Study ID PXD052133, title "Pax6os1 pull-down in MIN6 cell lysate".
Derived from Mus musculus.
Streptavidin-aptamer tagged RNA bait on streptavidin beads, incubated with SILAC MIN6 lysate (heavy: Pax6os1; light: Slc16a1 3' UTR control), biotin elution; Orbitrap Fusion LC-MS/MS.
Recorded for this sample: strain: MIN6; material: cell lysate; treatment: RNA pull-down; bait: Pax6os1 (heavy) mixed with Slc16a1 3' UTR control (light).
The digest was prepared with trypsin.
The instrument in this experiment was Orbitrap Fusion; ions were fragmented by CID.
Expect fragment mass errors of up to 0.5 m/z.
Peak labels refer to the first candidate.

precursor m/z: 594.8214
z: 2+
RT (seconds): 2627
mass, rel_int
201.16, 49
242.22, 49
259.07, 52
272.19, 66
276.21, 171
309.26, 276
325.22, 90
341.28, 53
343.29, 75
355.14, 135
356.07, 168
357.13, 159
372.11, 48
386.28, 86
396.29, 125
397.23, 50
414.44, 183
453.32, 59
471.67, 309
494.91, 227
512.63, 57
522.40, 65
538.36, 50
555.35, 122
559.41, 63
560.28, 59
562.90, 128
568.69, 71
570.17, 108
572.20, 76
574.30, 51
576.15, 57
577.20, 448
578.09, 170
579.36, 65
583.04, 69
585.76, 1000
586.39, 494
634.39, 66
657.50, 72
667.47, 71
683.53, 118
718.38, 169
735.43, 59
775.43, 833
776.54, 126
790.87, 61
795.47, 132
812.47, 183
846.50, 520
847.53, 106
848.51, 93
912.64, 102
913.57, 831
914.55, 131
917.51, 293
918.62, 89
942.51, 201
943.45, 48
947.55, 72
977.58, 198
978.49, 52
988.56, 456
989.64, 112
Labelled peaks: 242.22 = y2; 259.07 = b2-NH3; 276.21 = b2; 341.28 = y3; 570.17 = y5; 585.76 = precursor-H2O 2+; 683.53 = y6; 795.47 = y7-NH3; 812.47 = y7; 913.57 = y8; 914.55 = y8 iso1; 947.55 = b8
Call: FQTEIQTVSK(+8)
Confidence: 95%
Mods: a heavy SILAC label on K10; Molecular formula: C46[13C]6H85N11[15N]2O18; Monoisotopic mass: 1187.6278 Da; Share of listed intensity explained: 27%; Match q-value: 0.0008; Protein: Aspartate--tRNA ligase, cytoplasmic (Dars1, Q922B2); Protein positions: 321-330; Organism: Mus musculus; Precursor neutral mass: 1187.628 Da; Residues the ladder does not order: F1-Q2, Q6-T7, S9-K10